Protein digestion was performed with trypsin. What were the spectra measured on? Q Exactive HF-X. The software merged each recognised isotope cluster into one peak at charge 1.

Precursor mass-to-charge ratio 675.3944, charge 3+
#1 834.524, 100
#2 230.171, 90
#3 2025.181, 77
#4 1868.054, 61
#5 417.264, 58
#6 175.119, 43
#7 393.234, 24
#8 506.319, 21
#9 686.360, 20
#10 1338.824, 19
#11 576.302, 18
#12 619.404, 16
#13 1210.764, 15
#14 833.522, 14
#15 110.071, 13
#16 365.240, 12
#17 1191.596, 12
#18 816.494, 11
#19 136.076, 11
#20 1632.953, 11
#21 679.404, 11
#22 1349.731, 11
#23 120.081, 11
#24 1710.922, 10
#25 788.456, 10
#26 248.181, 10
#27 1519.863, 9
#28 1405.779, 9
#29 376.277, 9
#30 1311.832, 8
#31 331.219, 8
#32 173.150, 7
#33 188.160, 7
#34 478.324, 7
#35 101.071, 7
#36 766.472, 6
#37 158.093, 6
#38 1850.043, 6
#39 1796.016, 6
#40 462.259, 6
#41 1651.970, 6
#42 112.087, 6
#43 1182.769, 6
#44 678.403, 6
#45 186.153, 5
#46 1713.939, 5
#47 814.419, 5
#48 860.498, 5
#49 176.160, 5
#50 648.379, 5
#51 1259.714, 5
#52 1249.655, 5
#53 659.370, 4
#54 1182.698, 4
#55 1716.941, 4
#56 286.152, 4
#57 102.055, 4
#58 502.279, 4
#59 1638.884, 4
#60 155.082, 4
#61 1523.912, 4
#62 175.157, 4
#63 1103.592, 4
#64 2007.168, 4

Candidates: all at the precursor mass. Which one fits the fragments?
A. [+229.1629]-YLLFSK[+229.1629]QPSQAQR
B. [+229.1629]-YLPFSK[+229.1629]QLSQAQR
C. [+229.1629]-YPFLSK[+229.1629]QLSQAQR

Option: A; peptide: [+229.1629]-YLLFSK[+229.1629]QPSQAQR.

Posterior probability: 0.99
Peak annotations: Q immonium 101.071; R-NH3 immonium 112.087; F immonium 120.081; Y immonium 136.076; y1-NH3 158.093; y1 175.119; whole tag 230.171; y2-NH3 286.152; a1 365.240; b1 393.234; a2 478.324; y4 502.279; b2 506.319; b3 619.404; y6 686.360; b4 766.472; y7 814.419; a6 1182.769; b6 1210.764; b7 1338.824; y10 1405.779; b10-H2O 1632.953